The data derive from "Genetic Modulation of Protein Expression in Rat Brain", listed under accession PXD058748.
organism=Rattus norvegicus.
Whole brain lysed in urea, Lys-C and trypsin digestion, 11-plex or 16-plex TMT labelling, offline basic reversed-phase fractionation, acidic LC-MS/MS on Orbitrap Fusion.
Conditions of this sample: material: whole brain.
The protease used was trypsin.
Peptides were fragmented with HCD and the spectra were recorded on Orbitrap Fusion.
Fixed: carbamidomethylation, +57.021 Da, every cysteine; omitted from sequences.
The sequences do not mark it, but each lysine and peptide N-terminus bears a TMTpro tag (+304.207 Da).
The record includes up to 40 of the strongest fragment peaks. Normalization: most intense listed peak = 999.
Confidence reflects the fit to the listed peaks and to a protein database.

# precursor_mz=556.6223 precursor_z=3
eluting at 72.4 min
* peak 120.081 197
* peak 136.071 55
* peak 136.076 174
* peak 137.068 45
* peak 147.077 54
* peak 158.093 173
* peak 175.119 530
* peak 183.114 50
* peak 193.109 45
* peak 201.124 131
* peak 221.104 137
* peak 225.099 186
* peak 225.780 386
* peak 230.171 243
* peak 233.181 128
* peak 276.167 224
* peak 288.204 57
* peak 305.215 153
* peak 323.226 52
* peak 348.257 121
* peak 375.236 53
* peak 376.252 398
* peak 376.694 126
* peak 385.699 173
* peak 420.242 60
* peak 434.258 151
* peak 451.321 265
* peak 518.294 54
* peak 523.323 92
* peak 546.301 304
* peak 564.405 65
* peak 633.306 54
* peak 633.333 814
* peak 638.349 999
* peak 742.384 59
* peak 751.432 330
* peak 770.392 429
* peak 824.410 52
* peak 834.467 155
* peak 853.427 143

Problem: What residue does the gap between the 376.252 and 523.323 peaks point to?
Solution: Observed difference: 147.071. Matching residue: phenylalanine (F). Residue mass: 147.068.

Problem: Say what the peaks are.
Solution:
ion	m/z
b3	638.35
y6	633.33
y1	175.12
y7	770.39
b1	376.25
b4	751.43
y5	546.30
immonium F	120.08
int. HS	225.10
y7²⁺	385.70
y1-NH3	158.09
b5-CH4SO	834.47
cleaved tag	305.22
y8-CH4SO	853.43
int. SI	201.12
y7-H2O²⁺	376.69
a1	348.26
b2	523.32
y2	288.20
y3	375.24
int. SI-H2O	183.11

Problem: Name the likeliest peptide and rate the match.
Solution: AFDLM[Oxidation]HSGNSIR
Posterior probability: 99%

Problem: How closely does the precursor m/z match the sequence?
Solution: Error in ppm: +1.7 (calculated m/z 556.6213).